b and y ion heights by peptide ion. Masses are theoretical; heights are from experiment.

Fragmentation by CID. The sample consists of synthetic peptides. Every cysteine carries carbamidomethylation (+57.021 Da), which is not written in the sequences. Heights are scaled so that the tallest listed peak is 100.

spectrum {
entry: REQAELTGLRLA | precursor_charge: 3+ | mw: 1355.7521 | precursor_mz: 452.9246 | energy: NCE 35
Ion m/z, Relative intensity [%], Ion
307.648, 3, b_5 2+
315.700, 32, y_6 2+
359.240, 10, y_3
364.190, 19, b_6 2+
372.242, 16, y_7 2+
414.714, 100, b_7 2+
443.225, 23, b_8 2+
472.324, 26, y_4
485.247, 3, b_4
499.767, 13, b_9 2+
529.346, 74, y_5
577.817, 26, b_10 2+
614.289, 19, b_5
630.393, 26, y_6
634.359, 26, b_11 2+
727.373, 19, b_6
743.477, 3, y_7
}

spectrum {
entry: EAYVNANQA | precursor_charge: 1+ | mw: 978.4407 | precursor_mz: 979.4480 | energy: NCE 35
Ion m/z, Relative intensity [%], Ion
332.156, 4, y_3
403.194, 7, y_4
463.219, 1, b_4
517.237, 61, y_5
577.262, 10, b_5
616.305, 32, y_6
648.299, 49, b_6
762.342, 78, b_7
779.368, 46, y_7
890.400, 100, b_8
}

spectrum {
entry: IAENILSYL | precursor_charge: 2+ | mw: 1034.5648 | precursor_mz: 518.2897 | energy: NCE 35
Ion m/z, Relative intensity [%], Ion
185.128, 1, b_2
295.165, 13, y_2
314.171, 3, b_3
382.197, 57, y_3
428.214, 6, b_4
495.281, 100, y_4
541.298, 51, b_5
608.365, 3, y_5
654.382, 44, b_6
741.414, 11, b_7
904.477, 46, b_8
922.488, 5, y_8
}

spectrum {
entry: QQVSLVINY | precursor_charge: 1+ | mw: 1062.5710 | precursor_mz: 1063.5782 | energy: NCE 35
Ion m/z, Relative intensity [%], Ion
356.193, 10, b_3
409.208, 8, y_3
443.225, 3, b_4
508.277, 6, y_4
556.309, 24, b_5
621.361, 13, y_5
655.377, 92, b_6
708.393, 16, y_6
768.461, 100, b_7
807.461, 13, y_7
882.504, 98, b_8
935.520, 3, y_8
}

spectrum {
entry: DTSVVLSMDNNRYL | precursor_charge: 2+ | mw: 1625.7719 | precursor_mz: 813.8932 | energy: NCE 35
Ion m/z, Relative intensity [%], Ion
295.165, 16, y_2
304.114, 2, b_3
403.182, 5, b_4
451.266, 30, y_3
502.251, 7, b_5
506.729, 2, y_8 2+
563.271, 1, y_9 2+
565.309, 20, y_4
612.806, 6, y_10 2+
615.335, 14, b_6
662.340, 4, y_11 2+
666.814, 31, b_12 2+
679.352, 7, y_5
702.367, 11, b_7
705.856, 5, y_12 2+
748.346, 63, b_13 2+
756.380, 100, y_13 2+
794.379, 23, y_6
833.407, 4, b_8
925.420, 17, y_7
948.434, 5, b_9
1012.452, 27, y_8
1062.477, 5, b_10
1125.536, 17, y_9
1176.520, 4, b_11
1224.604, 6, y_10
1332.621, 17, b_12
}

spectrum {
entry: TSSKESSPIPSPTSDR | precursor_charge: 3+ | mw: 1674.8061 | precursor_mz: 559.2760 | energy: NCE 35
Ion m/z, Relative intensity [%], Ion
288.143, 5, y_5 2+
380.185, 100, y_7 2+
402.690, 26, b_8 2+
404.214, 1, b_4
459.232, 34, b_9 2+
485.254, 4, y_9 2+
507.759, 3, b_10 2+
551.275, 4, b_11 2+
575.278, 13, y_5
662.310, 3, y_6
707.321, 3, b_7
744.370, 2, y_14 2+
759.363, 56, y_7
917.457, 58, b_9
}

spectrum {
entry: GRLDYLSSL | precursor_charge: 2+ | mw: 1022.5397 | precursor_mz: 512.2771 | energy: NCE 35
Ion m/z, Relative intensity [%], Ion
219.134, 46, y_2
306.166, 37, y_3
359.698, 6, b_6 2+
403.214, 6, b_7 2+
419.250, 11, y_4
442.241, 9, b_4
446.730, 34, b_8 2+
483.766, 3, y_8 2+
582.313, 6, y_5
605.304, 17, b_5
718.388, 100, b_6
805.420, 89, b_7
892.452, 46, b_8
}

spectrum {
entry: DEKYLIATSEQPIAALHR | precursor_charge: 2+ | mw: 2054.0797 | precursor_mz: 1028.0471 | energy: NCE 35
Ion m/z, Relative intensity [%], Ion
312.178, 4, y_2
373.172, 2, b_3
425.262, 8, y_3
496.299, 12, y_4
517.791, 18, y_9 2+
536.235, 15, b_4
561.307, 1, y_10 2+
567.336, 14, y_5
611.831, 1, y_11 2+
639.814, 2, b_11 2+
647.349, 1, y_12 2+
649.319, 19, b_5
680.420, 5, y_6
688.341, 1, b_12 2+
744.883, 4, b_13 2+
760.433, 8, y_14 2+
762.403, 29, b_6
777.473, 90, y_7
780.401, 5, b_14 2+
833.440, 27, b_7
841.965, 4, y_15 2+
872.462, 5, b_16 2+
905.532, 53, y_8
934.488, 13, b_8
940.991, 5, b_17 2+
970.534, 84, y_17 2+
1034.574, 14, y_9
1121.606, 48, y_10
1150.563, 11, b_10
1222.654, 67, y_11
1278.621, 39, b_11
1293.691, 100, y_12
1406.775, 36, y_13
1488.758, 5, b_13
1519.859, 18, y_14
1559.795, 8, b_14
1630.832, 10, b_15
1682.922, 6, y_15
1743.916, 7, b_16
1880.975, 8, b_17
}

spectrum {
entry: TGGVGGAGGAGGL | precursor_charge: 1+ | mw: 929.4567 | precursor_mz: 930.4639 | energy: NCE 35
Ion m/z, Relative intensity [%], Ion
374.203, 4, y_5
431.225, 27, y_6
500.246, 29, b_7
502.262, 22, y_7
557.268, 13, b_8
559.283, 44, y_8
614.289, 18, b_9
616.305, 38, y_9
685.326, 100, b_10
742.348, 47, b_11
772.395, 4, y_11
799.369, 64, b_12
}

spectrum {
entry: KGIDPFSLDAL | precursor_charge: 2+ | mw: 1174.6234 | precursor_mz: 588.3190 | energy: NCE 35
Ion m/z, Relative intensity [%], Ion
203.139, 7, y_2
299.208, 2, b_3
318.166, 4, y_3
414.235, 16, b_4
429.740, 3, b_8 2+
431.250, 3, y_4
487.253, 21, b_9 2+
511.287, 1, b_5
518.282, 8, y_5
522.772, 100, b_10 2+
658.356, 13, b_6
745.388, 15, b_7
762.403, 16, y_7
858.472, 20, b_8
877.430, 3, y_8
973.499, 34, b_9
1044.536, 37, b_10
}